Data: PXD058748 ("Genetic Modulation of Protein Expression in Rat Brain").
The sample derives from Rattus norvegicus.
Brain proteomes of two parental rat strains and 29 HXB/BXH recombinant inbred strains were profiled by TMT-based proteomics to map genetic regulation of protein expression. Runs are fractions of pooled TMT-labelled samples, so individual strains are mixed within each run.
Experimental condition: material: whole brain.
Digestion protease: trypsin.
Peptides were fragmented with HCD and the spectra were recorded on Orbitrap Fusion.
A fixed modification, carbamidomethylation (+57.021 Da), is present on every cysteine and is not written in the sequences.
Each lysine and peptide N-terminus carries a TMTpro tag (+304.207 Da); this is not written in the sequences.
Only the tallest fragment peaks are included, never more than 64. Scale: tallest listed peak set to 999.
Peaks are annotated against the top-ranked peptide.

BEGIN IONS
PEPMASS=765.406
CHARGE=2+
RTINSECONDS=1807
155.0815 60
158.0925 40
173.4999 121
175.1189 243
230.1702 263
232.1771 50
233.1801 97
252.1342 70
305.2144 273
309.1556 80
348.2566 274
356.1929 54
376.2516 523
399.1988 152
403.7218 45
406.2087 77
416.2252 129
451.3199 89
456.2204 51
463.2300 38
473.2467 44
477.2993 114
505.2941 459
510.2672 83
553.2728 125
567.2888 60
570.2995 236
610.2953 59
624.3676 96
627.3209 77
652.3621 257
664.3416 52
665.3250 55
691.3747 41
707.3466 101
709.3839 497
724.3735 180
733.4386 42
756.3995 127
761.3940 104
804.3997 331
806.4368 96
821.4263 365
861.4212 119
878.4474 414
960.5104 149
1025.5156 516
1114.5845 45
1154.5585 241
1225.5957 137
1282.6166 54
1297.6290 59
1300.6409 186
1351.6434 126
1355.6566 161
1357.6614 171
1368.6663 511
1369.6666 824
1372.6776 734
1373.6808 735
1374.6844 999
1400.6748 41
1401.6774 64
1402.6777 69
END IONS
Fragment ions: 175.12 is y1+, 416.23 is y4+, 473.25 is y5+, 570.30 is y6+, 627.32 is y7+, 724.37 is y8+, 821.43 is y9+, 878.45 is y10+, 1025.52 is y11+, 1154.56 is y12+, 376.25 is b1+, 505.29 is b2+, 652.36 is b3+, 709.38 is b4+, 806.44 is b5+, 960.51 is b7+, 1114.58 is b9+, 158.09 is y1-NH3+, 399.20 is y4-NH3+, 456.22 is y5-NH3+, 553.27 is y6-NH3+, 610.30 is y7-NH3+, 707.35 is y8-NH3+, 804.40 is y9-NH3+, 861.42 is y10-NH3+, 691.37 is b4-H2O+, 348.26 is a1+, 477.30 is a2+, 624.37 is a3+, 756.40 is parent-H2O++, 155.08 is GP internal, 252.13 is GPP internal, 309.16 is GPPG internal, 406.21 is PPGPG internal, 463.23 is PGPGPG internal, 305.21 is whole tag
Peptide candidates:
- AEFGPPGPGPGSR (99%)
Modifications: only the fixed ones
Monoisotopic mass: 1528.7959 Da
Explained intensity: 53%
Bond coverage: 10 of 12
Organism: Rattus norvegicus
Order taken from the database: P10-S12